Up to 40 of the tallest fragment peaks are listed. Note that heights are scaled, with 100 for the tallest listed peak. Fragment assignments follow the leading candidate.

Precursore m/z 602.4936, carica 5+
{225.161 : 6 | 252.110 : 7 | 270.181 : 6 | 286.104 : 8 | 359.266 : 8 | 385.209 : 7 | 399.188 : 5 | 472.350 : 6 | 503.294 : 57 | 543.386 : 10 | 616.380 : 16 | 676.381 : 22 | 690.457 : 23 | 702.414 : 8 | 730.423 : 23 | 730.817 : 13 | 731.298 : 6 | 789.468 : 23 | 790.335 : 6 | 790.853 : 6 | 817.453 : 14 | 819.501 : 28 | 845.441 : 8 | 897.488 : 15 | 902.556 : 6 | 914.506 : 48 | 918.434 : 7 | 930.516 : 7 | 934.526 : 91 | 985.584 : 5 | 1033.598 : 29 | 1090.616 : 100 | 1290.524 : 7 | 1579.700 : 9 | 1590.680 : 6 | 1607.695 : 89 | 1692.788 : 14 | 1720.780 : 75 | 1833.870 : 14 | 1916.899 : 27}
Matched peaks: 503.294 y5, 616.380 y6, 730.423 y7, 817.453 y8, 914.506 y9, 252.110 b2, 1290.524 b10, 730.817 b12²⁺, 1607.695 b13, 1720.780 b14, 1833.870 b15, 897.488 y9-NH3, 1590.680 b13-NH3, 1916.899 b16-H2O, 1579.700 a13, 1692.788 a14
Top candidate: HNHGFMWNEHLGFILTC[+57.0215]PSNLGTGLR
Estimated confidence: 90%
Competing matches: -
Modifications: carbamidomethylation on C17; Elemental formula: C134H198N40O36S2; Precursor mass error: -0.6 ppm; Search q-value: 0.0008; From protein: creatine kinase (ckmb, A8E5L0); Precursor neutral mass: 3007.432 Da; Order not fixed by the main ion series: H1-N2, H3-H10, L11-G12, T16-C17, G22-R26

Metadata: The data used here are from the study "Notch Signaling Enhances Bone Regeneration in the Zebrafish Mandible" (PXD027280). The sample was prepared from Danio rerio. Experimental condition: material: regenerating mandible tissue. The protease here was trypsin. For these measurements the instrument was Q Exactive HF. The software merged each recognised isotope cluster into one peak at charge 1.